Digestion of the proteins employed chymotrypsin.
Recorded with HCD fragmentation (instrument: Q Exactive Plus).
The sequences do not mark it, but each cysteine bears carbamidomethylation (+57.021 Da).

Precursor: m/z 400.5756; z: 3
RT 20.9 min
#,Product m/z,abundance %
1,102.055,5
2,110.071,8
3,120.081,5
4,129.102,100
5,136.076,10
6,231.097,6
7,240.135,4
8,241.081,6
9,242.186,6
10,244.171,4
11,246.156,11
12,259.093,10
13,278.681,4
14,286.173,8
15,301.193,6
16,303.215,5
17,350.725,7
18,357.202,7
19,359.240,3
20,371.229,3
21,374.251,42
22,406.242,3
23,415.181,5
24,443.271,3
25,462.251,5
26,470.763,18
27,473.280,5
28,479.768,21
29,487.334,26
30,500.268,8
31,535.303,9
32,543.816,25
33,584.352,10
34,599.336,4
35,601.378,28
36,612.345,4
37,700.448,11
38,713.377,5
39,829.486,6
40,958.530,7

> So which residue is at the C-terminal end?
That is lysine (K).

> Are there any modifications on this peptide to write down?
Modifications to report: none.

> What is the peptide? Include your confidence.
LKEEVNIARK
Confidence in the match: high

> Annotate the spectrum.
| m/z | ion |
|---|---|
| 129.102 | y1-H2O |
| 374.251 | y3 |
| 601.378 | y5 |
| 487.334 | y4 |
| 543.816 | y9 2+ |
| 479.768 | y8 2+ |
| 470.763 | y8-H2O 2+ |
| 700.448 | y6 |
| 259.093 | internal EE |
| 584.352 | y5-NH3 |
| 535.303 | y9-NH3 2+ |
| 500.268 | b4 |
| 958.530 | y8 |
| 350.725 | y6 2+ |
| 231.097 | internal EE-CO |
| 829.486 | y7 |
| 242.186 | b2 |
| 301.193 | y5 2+ |
| 241.081 | internal EE-H2O |
| 102.055 | immonium E |
| 303.215 | y2 |
| 713.377 | b6 |
| 599.336 | b5 |
| 244.171 | y4 2+ |
| 371.229 | b3 |
| 406.242 | y7-H2O 2+ |